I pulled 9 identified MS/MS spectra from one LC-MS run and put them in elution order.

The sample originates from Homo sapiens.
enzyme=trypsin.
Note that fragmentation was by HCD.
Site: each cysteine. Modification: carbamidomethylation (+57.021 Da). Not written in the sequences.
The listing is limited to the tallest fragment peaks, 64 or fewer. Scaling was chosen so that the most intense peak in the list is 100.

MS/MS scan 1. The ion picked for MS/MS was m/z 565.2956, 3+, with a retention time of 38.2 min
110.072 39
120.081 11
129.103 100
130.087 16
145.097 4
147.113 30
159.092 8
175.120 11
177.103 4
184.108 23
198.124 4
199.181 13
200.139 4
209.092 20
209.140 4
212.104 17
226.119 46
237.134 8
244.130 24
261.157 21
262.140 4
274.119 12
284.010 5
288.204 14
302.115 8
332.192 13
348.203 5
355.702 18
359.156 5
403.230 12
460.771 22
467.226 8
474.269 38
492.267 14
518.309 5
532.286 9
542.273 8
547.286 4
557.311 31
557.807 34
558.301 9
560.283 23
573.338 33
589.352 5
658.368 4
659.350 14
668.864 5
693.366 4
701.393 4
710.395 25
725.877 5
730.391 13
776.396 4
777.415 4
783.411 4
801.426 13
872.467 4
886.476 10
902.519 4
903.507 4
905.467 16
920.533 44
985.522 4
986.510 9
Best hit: DKN[Deamidated]WQTPLHVAAANK (confidence 0.90); or DKNWQ[Deamidated]TPLHVAAANK (confidence 0.10)
Annotated peaks (first sequence):
110.072,Imm-H
129.103,y1-H2O
130.087,y1-NH3
147.113,y1
159.092,Imm-W
209.140,int. HV-CO
226.119,b2-H2O
237.134,int. HV
244.130,b2
261.157,y2
274.119,int. N[Deamidated]W-CO
302.115,int. N[Deamidated]W
332.192,y3
348.203,int. PLH
355.702,y7++
359.156,b3
403.230,y4
460.771,y9++
474.269,y5
518.309,int. PLHVA
573.338,y6
589.352,int. PLHVAA
693.366,y7-NH3
710.395,y7
725.877,y13++
903.507,y9-NH3
920.533,y9

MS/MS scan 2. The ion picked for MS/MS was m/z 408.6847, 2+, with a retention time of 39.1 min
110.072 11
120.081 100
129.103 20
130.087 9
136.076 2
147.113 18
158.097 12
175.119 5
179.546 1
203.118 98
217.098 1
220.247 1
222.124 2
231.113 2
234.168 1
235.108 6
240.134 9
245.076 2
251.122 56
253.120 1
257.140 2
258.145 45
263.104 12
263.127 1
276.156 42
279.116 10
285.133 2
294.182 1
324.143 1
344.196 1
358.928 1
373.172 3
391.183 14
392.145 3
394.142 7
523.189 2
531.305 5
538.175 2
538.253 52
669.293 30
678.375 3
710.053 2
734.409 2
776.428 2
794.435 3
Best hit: FMFDEK (confidence 0.99)
Annotated peaks:
120.081,Imm-F
129.103,y1-H2O
130.087,y1-NH3
147.113,y1
235.108,int. FD-CO
245.076,int. DE
251.122,a2
258.145,y2-H2O
263.104,int. FD
276.156,y2
279.116,b2
373.172,y3-H2O
391.183,y3
392.145,int. FDE
394.142,int. MFD
523.189,int. MFDE
538.253,y4
669.293,y5

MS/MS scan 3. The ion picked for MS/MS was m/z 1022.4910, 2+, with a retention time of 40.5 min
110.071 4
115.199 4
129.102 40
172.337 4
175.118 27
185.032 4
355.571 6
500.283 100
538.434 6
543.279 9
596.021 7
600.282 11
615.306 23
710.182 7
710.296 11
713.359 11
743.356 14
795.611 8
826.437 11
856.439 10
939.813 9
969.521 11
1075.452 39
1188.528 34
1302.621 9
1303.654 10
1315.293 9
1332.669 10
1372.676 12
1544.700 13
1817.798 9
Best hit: VKAEDEALLSEEDDPIDR (confidence 0.90)
Annotated peaks:
175.118,y1
500.283,y4
543.279,b5
615.306,y5
743.356,b7
856.439,b8
969.521,b9
1075.452,y9
1188.528,y10
1372.676,y12
1544.700,b14

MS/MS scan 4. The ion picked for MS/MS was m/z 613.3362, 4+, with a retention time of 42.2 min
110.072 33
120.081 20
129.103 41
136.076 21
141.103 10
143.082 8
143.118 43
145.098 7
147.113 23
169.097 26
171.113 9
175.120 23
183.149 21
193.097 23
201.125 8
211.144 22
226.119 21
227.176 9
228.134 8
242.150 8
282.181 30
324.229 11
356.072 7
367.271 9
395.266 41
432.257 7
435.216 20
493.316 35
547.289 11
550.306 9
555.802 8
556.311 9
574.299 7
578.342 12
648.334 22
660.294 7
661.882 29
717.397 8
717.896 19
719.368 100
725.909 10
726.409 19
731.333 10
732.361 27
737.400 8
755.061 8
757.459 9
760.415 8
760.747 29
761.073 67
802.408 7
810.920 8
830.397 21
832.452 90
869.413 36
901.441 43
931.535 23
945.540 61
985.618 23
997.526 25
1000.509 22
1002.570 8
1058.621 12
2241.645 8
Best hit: AVASRSEEAVQVLIKHSADVNAR (confidence 0.99)
Annotated peaks:
110.072,Imm-H
143.118,a2
171.113,b2
175.120,y1
242.150,b3
435.216,y8++
547.289,y10-NH3++
555.802,y10++
574.299,y5
661.882,y12++
717.397,y13-NH3++
725.909,y13++
732.361,y7
760.747,y21+++
802.408,a8
830.397,b8
869.413,y8
901.441,b9
997.526,y9
1000.509,b10

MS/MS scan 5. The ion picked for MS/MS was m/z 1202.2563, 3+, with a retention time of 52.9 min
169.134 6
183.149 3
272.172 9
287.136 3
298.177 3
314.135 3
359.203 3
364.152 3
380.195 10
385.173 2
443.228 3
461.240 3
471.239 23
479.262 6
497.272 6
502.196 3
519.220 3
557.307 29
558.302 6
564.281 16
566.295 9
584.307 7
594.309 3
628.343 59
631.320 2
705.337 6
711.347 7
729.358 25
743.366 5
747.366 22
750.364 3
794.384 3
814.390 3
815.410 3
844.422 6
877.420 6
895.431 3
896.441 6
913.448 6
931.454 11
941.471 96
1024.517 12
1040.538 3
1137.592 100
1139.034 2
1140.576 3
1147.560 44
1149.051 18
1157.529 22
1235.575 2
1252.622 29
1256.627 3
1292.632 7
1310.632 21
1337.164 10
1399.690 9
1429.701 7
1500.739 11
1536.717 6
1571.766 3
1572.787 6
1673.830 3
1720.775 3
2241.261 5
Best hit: GGATPLSYPSPGPQPPGPSWTATFDPVPTDAPTSPR with an M+1 precursor (confidence 0.90)
Annotated peaks:
272.172,y2
287.136,b4
298.177,int. PLS
314.135,int. PTD
359.203,y3
364.152,int. TFD
380.195,int. PGPQ
385.173,int. PTDA
443.228,y4-NH3
461.240,int. PLSY
471.239,y9++
479.262,b6-H2O
497.272,b6
557.307,y5
564.281,int. PSPGPQ
566.295,b7-H2O
584.307,b7
628.343,y6
729.358,b8-H2O
743.366,y7
747.366,b8
844.422,b9
913.448,b10-H2O
931.454,b10
941.471,y9
1040.538,y10
1137.592,y11
1139.034,y22-NH3++
1147.560,y22++
1252.622,y12
1292.632,b14-H2O
1310.632,b14
1337.164,y26++
1399.690,y13
1500.739,y14
1571.766,y15

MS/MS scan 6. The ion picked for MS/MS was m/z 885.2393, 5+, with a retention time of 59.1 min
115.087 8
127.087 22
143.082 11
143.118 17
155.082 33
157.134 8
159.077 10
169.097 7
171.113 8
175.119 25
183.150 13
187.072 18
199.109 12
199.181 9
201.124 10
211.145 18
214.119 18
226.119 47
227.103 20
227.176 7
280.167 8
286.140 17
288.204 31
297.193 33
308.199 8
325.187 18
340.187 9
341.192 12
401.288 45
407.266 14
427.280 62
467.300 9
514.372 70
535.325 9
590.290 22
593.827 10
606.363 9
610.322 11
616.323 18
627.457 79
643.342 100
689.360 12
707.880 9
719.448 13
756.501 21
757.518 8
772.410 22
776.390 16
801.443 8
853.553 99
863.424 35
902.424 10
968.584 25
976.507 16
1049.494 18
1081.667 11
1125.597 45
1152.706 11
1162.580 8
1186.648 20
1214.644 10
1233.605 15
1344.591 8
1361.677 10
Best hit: EDGLLPKPLSSGGEEEEKPRGEASEDLCEMALDPELLLLR (confidence 0.90)
Annotated peaks:
175.119,y1
286.140,int. DGL
288.204,y2
340.187,int. PEL
401.288,y3
427.280,y7++
514.372,y4
627.457,y5
756.501,y6
853.553,y7
968.584,y8
1081.667,y9
1152.706,y10
Apparently also in the isolation window: PPLVQAIFSGDPEEIR (2+), giving b3 308.199, b4 407.266, b5 535.325, b6 606.363, y5 643.342, b7 719.448, y8 902.424, y9 1049.494, b11 1125.597, y10 1162.580, y12 1361.677

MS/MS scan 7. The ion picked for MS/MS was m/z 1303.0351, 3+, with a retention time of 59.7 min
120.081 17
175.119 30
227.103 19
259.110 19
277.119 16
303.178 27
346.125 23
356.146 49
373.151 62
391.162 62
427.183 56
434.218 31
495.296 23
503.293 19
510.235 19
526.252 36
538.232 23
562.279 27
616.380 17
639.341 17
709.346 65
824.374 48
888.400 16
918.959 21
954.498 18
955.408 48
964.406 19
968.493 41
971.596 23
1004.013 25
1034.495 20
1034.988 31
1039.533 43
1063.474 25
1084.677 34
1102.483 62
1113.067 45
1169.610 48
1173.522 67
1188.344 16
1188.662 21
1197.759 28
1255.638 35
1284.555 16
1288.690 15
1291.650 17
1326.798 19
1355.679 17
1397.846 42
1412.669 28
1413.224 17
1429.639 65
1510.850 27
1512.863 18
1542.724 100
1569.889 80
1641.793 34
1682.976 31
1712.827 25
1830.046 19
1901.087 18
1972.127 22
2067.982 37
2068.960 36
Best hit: TEDVNTLDSEKRTPLHVAAFLGDAEIIELLILSGAR (confidence 0.99)
Annotated peaks:
120.081,Imm-F
175.119,y1
303.178,y3
346.125,b3
427.183,b4-H2O
503.293,y5
616.380,y6
888.400,b8
918.959,b16++
968.493,b17++
971.596,y9
1004.013,b18++
1039.533,b19++
1084.677,y10
1113.067,b20++
1169.610,b21++
1197.759,y11
1255.638,b23++
1326.798,y12
1355.679,b25++
1397.846,y13
1512.863,y14
1569.889,y15
1682.976,y16
1830.046,y17
1901.087,y18
1972.127,y19

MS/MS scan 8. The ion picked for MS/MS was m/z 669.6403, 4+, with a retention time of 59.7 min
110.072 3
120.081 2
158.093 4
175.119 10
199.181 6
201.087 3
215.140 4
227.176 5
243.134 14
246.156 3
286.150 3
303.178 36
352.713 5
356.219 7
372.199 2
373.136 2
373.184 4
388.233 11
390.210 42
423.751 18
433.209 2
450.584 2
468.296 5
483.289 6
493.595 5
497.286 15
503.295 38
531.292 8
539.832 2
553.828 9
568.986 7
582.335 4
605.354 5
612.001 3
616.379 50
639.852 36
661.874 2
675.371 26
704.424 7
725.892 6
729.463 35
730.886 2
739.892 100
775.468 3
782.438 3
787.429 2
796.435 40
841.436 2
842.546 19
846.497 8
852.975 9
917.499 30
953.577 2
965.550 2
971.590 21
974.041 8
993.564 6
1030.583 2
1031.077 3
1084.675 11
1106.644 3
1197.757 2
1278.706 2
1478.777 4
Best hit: RTPLHVAAFLGDAEIIELLILSGAR (confidence 0.99)
Annotated peaks:
110.072,Imm-H
120.081,Imm-F
158.093,y1-NH3
175.119,y1
199.181,int. II-CO
201.087,int. AE
215.140,int. EI-CO
227.176,int. II
243.134,int. EI
246.156,y2
286.150,y3-NH3
303.178,y3
352.713,b6++
356.219,int. EII
372.199,y4-H2O
373.136,int. GDAE
373.184,y4-NH3
388.233,b7++
390.210,y4
423.751,b8++
433.209,int. FLGD
450.584,b13+++
468.296,b4
493.595,b14+++
497.286,b9++
503.295,y5
531.292,b15+++
553.828,b10++
568.986,b16+++
582.335,b11++
605.354,b5
612.001,b17+++
616.379,y6
639.852,b12++
675.371,b13++
704.424,b6
729.463,y7
730.886,b14-H2O++
739.892,b14++
787.429,b15-H2O++
796.435,b15++
842.546,y8
846.497,b8
852.975,b16++
917.499,b17++
953.577,y9-H2O
971.590,y9
974.041,b18++
993.564,b9
1030.583,b19++
1031.077,b19++ iso1
1084.675,y10
1106.644,b10
1197.757,y11
1278.706,b12
1478.777,b14

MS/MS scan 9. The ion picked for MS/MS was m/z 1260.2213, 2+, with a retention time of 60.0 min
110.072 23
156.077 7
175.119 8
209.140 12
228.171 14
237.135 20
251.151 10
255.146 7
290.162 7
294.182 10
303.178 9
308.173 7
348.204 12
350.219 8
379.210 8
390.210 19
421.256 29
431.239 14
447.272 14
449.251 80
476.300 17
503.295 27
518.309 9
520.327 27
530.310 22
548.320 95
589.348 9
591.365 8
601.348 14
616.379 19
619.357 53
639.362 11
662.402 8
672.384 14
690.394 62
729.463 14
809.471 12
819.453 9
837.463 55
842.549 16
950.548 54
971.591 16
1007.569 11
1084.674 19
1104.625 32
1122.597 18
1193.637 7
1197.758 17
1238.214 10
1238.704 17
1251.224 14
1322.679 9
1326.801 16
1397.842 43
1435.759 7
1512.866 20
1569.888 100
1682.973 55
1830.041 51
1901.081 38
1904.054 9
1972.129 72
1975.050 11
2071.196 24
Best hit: TPLHVAAFLGDAEIIELLILSGAR (confidence 0.99)
Annotated peaks:
110.072,Imm-H
175.119,y1
209.140,int. HV-CO
237.135,int. HV
251.151,int. LH
294.182,b3-H2O
303.178,y3
308.173,int. HVA
348.204,int. PLH
350.219,int. LHV
379.210,int. HVAA
390.210,y4
421.256,a4
431.239,b4-H2O
447.272,int. PLHV
449.251,b4
503.295,y5
518.309,int. PLHVA
520.327,a5
530.310,b5-H2O
548.320,b5
589.348,int. PLHVAA
591.365,a6
601.348,b6-H2O
616.379,y6
619.357,b6
662.402,a7
672.384,b7-H2O
690.394,b7
729.463,y7
809.471,a8
819.453,b8-H2O
837.463,b8
842.549,y8
950.548,b9
971.591,y9
1007.569,b10
1084.674,y10
1104.625,y21++
1122.597,b11
1193.637,b12
1197.758,y11
1322.679,b13
1326.801,y12
1397.842,y13
1435.759,b14
1512.866,y14
1569.888,y15
1682.973,y16
1830.041,y17
1901.081,y18
1904.054,b18
1972.129,y19
2071.196,y20